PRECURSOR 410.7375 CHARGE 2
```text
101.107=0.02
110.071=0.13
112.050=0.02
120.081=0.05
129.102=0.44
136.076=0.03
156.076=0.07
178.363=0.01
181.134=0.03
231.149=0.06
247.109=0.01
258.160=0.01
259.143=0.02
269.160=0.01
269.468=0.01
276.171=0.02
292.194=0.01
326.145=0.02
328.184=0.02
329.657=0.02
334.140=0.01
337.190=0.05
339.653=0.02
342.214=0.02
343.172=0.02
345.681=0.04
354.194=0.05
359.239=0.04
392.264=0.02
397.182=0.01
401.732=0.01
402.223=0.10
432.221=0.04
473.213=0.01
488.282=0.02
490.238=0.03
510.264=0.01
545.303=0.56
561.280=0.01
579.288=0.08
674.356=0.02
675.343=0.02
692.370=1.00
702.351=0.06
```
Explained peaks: y3 +RAL (359.239) | y4 +E (488.282) | y5 +G (545.303) | y6 +F (692.370) | b2 +KF (276.171) | y3-NH3 (342.214) | y6-H2O (674.356) | y6-NH3 (675.343) | b2-H2O (258.160) | b2-NH3 (259.143) | a1 (101.107) | parent-H2O++ (401.732) | parent-NH3++ (402.223) | int. FGE (334.140) | int. GER (343.172) | int. FGER (490.238) | immonium F (120.081)
Possible sequences:
* KFGERAL (very high, 99%)
Modifications: none; Chemical formula: C37H61N11O10; Error: +0.2 ppm; Explained intensity: 61%; Backbone bonds with an ion: 4 of 6; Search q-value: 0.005; Source protein: Albumin (ALB, P02769); Location: 228-234; Observed mass: 819.460 Da; Peptide ends: one end was not made by the enzyme; Order not fixed by the main ion series: R5-L7

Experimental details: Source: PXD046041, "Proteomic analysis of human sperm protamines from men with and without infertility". The sample under study is from Homo sapiens. Sample details: material: sperm; extract: acid-extracted protamines, gel bands of protamine 1 and 2. Protein cleavage by chymotrypsin. Spectra from Orbitrap Fusion Lumos.